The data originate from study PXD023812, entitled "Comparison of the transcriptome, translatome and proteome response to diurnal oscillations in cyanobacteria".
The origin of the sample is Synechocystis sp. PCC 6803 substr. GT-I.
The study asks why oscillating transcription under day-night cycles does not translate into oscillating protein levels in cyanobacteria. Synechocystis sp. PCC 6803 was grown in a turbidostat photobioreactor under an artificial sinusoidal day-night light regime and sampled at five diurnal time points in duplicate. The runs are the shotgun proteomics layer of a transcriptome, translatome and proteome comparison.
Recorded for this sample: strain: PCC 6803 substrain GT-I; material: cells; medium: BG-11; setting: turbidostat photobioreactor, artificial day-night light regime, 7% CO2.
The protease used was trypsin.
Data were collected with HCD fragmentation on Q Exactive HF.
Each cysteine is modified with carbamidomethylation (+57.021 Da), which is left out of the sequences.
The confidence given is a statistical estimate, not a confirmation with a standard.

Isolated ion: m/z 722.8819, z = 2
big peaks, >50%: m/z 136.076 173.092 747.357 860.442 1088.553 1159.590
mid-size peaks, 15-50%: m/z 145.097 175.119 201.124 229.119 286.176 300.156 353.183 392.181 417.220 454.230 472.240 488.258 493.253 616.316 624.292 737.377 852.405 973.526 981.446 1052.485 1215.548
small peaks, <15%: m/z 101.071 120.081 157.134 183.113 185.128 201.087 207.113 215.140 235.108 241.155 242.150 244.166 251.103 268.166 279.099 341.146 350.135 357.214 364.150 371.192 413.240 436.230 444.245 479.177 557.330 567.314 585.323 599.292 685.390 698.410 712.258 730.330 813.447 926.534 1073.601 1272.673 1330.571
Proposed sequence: TAIADLLMQANQR
Confidence: secure
Modifications: none
Theoretical neutral mass: 1443.7504 Da
Cleavages seen: 10 of 12
Protein: Ssl1533 protein (ssl1533, P74778)
Location: 48-60
Protein's organism: Synechocystis sp.
Observed mass: 1443.749 Da
Residues the ladder does not order: T1-A2, N11-Q12
Ions assigned:
| m/z | ion |
|---|---|
| 175.12 | y1 |
| 417.22 | y3 |
| 488.26 | y4 |
| 616.32 | y5 |
| 747.36 | y6 |
| 860.44 | y7 |
| 973.53 | y8 |
| 1088.55 | y9 |
| 1159.59 | y10 |
| 1272.67 | y11 |
| 173.09 | b2 |
| 286.18 | b3 |
| 357.21 | b4 |
| 472.24 | b5 |
| 585.32 | b6 |
| 698.41 | b7 |
| 599.29 | y5-17 |
| 730.33 | y6-17 |
| 268.17 | b3-18 |
| 454.23 | b5-18 |
| 567.31 | b6-18 |
| 145.10 | a2 |
| 444.25 | a5 |
| 557.33 | a6 |
| 157.13 | int(AI-28) |
| 185.13 | int(AI) |
| 300.16 | int(IAD) |
| 371.19 | int(AIAD) |
| 413.24 | int(IADL) |
| 101.07 | imm(Q) |
Likely co-fragmented peptide: LDYAEDLMGGGFR, charge 2, m/z 722.33; its peaks: b2 229.12, b3 392.18, y4 436.23, y5 493.25, y6 624.29, y7 737.38, y8 852.41, y9 981.45, y10 1052.49, y11 1215.55, y12 1330.57